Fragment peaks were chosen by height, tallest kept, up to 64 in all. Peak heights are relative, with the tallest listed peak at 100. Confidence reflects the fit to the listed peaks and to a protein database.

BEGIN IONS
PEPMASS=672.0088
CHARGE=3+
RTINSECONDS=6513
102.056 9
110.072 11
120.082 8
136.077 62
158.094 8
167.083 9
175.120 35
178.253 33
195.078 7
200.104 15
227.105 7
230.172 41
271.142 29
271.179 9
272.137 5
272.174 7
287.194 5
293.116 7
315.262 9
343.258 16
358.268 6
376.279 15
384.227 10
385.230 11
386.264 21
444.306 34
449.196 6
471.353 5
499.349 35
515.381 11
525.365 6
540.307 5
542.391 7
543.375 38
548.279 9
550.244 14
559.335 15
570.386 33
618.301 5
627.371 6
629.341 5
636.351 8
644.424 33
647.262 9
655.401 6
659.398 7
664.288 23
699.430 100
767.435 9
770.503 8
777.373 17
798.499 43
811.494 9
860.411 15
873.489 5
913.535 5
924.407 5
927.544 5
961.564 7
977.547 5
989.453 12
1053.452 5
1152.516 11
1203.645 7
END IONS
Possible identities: {"(+229.16)-GVLAEVYEM(+15.99)LNTC(+57.02)NR": 0.99}
Modified residues: a TMT 6/10/11-plex tag on the N-terminus, oxidation on M9 and carbamidomethylation on C13
Molecular formula: C82[13C]4H141N22[15N]O28S2
Theoretical neutral mass: 2012.9862 Da
Precursor mass error: +9.1 ppm
Share of listed intensity explained: 56%
Bonds covered: 13 of 14
Labelled peaks: 102.056 [immonium E], 136.077 [immonium Y], 158.094 [y1-NH3], 175.120 [y1], 230.172 [tag ion], 272.137 [y2-NH3], 287.194 [b1], 293.116 [int YE], 358.268 [a2], 386.264 [b2], 449.196 [y3], 471.353 [a3], 499.349 [b3], 542.391 [a4], 550.244 [y4], 570.386 [b4], 647.262 [y5-NH3], 664.288 [y5], 699.430 [b5], 770.503 [a6], 777.373 [y6], 798.499 [b6], 860.411 [y7-CH4SO], 924.407 [y7], 961.564 [b7], 989.453 [y8-CH4SO], 1053.452 [y8], 1152.516 [y9-CH4SO]
Further peaks fit a co-eluting peptide: (+229.16)-VNPSIAPELEVGVFASR (3+, m/z 672.05): 627.371 [b4], 636.351 [y6], 811.494 [b6], 977.547 [y9], 1203.645 [y11]

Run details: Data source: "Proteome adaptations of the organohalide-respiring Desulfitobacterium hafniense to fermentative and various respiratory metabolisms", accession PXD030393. Sample source (organism): Desulfitobacterium hafniense DCB-2. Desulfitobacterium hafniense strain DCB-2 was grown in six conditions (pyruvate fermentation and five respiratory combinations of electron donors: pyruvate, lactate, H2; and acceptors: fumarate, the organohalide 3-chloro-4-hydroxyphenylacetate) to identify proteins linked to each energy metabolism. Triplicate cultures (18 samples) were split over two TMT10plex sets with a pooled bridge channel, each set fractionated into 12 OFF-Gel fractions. The digesting enzyme was trypsin. Peptides were fragmented with HCD and the spectra were recorded on Orbitrap Fusion Lumos.